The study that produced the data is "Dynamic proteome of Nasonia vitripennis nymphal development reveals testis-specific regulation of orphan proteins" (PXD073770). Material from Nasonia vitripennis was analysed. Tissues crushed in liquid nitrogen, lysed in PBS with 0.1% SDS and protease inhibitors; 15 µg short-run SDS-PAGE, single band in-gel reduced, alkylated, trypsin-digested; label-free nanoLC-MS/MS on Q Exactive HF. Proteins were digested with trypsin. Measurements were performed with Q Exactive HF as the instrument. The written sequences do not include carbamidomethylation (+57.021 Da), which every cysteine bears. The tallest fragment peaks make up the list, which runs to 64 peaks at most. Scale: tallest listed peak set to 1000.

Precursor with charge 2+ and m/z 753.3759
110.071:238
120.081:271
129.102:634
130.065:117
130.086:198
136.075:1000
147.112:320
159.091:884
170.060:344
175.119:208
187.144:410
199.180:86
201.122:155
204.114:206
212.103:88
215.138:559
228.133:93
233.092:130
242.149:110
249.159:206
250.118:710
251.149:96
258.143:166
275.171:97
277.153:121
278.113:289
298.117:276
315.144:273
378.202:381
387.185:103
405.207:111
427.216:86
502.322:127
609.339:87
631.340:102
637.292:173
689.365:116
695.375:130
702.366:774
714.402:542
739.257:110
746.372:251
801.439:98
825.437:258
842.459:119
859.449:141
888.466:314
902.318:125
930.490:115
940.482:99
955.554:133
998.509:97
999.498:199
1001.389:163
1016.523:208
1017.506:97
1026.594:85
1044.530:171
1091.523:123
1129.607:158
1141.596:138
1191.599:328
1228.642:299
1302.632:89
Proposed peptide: NYSDAIQPDLLEK (prob. 0.99)
Modified residues: none | Calculated monoisotopic mass: 1504.7409 Da | Backbone bonds with an ion: 5 of 12 | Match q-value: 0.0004 | Protein: TATA-binding protein interacting (TIP20) domain-containing protein (A0A7M7G789) | Protein positions: 681-693 | Organism: Nasonia vitripennis | Measured neutral mass: 1504.737 Da
Annotated peaks: y1 +K 147.112, y4 +LLE 502.322, y6 +PD 714.402, y7 +Q 842.459, y11 1228.642, b2 +NY 278.113, y1-H2O 129.102, y1-NH3 130.086, y2-H2O 258.143, y7-NH3 825.437, a2 250.118, int(SDAI) 387.185, Imm-Y 136.075
Looks chimeric with: WQFNAIDEQVQK, 2+, precursor 753.37. Ions: y2 275.171, b2 315.144, y5 631.340, y7 859.449, y8 930.490, y9 1044.530, y10 1191.599